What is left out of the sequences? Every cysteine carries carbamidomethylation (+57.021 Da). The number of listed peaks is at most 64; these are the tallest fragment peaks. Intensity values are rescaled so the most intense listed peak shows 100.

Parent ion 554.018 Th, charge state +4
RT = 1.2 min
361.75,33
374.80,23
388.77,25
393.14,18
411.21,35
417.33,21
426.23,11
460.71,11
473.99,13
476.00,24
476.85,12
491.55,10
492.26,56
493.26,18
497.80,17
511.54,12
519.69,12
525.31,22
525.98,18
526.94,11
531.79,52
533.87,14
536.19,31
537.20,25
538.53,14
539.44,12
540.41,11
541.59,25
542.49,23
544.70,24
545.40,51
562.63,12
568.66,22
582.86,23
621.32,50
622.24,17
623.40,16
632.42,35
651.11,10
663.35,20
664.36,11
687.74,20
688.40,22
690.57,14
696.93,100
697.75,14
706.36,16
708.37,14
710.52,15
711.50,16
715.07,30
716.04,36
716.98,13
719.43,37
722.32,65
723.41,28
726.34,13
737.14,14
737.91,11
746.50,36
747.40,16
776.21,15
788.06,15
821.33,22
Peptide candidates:
- DVHVPDIGSDEVEVTEVM[Oxidation]VK, probability 0.99
Molecular formula: C94H153N23O36S; Calculated mass: 2212.0569 Da; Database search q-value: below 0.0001; Neutral mass: 2212.043 Da
Ions assigned: y6^2 (361.75); y3 (393.14); y7^2 (411.21); y4 (492.26); y4+i (493.26); b11^2 (582.86); y5 (621.32); y5+i (622.24); b12^2 (632.42); b6 (663.35); b6+i (664.36); b13^2 (696.93); y13^2 (719.43); y6 (722.32); y6+i (723.41); b14^2 (746.50); b7 or y14^2 (776.21); y7 (821.33)

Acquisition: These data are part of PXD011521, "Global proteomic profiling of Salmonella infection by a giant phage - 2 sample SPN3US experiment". For digestion, trypsin was used. These spectra were measured on LTQ Orbitrap Velos. The fragment scans are low resolution (about ±0.5 m/z).